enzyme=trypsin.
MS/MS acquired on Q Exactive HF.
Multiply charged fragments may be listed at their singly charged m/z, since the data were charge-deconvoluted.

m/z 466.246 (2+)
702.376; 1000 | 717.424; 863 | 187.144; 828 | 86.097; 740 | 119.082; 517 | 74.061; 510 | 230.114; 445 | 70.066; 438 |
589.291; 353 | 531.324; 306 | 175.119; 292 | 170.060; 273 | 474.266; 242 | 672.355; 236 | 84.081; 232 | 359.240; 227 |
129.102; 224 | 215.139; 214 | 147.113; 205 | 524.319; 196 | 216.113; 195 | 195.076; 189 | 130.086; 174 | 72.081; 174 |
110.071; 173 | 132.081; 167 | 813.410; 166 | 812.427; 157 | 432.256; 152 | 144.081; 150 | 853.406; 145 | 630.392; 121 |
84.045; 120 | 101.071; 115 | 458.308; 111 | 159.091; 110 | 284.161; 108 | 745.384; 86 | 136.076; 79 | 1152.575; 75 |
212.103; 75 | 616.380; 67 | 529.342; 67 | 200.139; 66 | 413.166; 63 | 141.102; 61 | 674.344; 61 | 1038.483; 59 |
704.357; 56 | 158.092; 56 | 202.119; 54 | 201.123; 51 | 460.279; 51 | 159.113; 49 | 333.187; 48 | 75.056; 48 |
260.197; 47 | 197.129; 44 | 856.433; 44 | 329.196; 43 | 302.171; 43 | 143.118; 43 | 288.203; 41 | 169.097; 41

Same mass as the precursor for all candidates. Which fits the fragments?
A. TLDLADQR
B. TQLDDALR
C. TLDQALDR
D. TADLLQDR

The answer is B, TQLDDALR. b and y ions that find a matching peak: 2 for A, 7 for B, 3 for C and 1 for D.

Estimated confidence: very strong
Ion assignments: [(74.061, "a1"), (84.045, "immonium Q-NH3"), (86.097, "immonium L/I"), (101.071, "immonium Q"), (158.092, "y1-NH3"), (175.119, "y1"), (202.119, "a2"), (212.103, "b2-H2O"), (230.114, "b2"), (288.203, "y2"), (359.240, "y3"), (474.266, "y4"), (589.291, "y5"), (702.376, "y6"), (812.427, "y7-H2O"), (813.410, "y7-NH3")]